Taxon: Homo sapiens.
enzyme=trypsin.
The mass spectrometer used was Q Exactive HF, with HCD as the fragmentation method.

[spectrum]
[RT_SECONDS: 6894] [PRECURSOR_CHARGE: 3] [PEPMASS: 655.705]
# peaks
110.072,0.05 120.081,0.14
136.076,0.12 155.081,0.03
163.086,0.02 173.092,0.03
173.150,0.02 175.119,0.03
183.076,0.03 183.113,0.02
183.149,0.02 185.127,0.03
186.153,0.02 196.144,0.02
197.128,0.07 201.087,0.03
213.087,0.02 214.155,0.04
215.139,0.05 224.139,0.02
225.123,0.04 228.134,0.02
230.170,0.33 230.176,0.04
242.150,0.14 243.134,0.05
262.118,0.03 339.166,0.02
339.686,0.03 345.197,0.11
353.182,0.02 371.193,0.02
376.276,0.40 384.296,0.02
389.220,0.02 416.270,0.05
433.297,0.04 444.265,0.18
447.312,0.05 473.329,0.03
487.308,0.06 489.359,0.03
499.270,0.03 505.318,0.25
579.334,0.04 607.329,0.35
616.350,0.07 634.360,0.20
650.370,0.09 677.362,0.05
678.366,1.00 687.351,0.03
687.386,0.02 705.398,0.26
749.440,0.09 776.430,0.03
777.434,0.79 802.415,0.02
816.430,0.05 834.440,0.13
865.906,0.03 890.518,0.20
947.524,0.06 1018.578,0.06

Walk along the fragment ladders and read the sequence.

Precursor (3+) at m/z 655.705: neutral mass 1964.093 Da.

y ladder, starting at 19.018 for water plus a proton, read from the C-terminus:
y1 376.276: +357.258 = K(+229.16)
y2 505.318: +129.042 = E
y3 634.360: +129.042 = E
y4 705.398: +71.038 = A
y5 834.440: +129.042 = E
y6 947.524: +113.084 = L/I
From the last y ion to the intact peptide (MH+): 1017.58 = residues left unassigned

b series read N-terminus first; origin at a proton (1.007):
b1 345.197: +344.190 = D with the terminal +229.16
b2 444.265: +99.068 = V
b3 607.329: +163.064 = Y
b4 678.366: +71.037 = A
b5 777.434: +99.068 = V
b6 890.518: +113.084 = L/I
b7 1018.578: +128.060 = Q

The spectrum is assigned to [+229.1629]-DVYAVLQLEAEEK[+229.1629], calculated mass 1964.087 Da. These steps cannot tell L from I.

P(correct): 99%
Matched peaks: {"136.076": "Imm-Y", "173.092": "internal EA-CO", "183.076": "internal EA-H2O", "201.087": "internal EA", "214.155": "internal LQ-CO", "215.139": "internal LE-CO", "225.123": "internal LE-H2O", "230.170": "cleaved tag", "242.150": "internal LQ", "243.134": "internal LE", "345.197": "b1", "353.182": "internal QLE-H2O", "371.193": "internal QLE", "376.276": "y1", "416.270": "a2", "444.265": "b2", "487.308": "y2-H2O", "505.318": "y2", "579.334": "a3", "607.329": "b3", "616.350": "y3-H2O", "634.360": "y3", "650.370": "a4", "678.366": "b4", "687.386": "y4-H2O", "705.398": "y4", "749.440": "a5", "777.434": "b5", "816.430": "y5-H2O", "834.440": "y5", "890.518": "b6", "947.524": "y6", "1018.578": "b7"}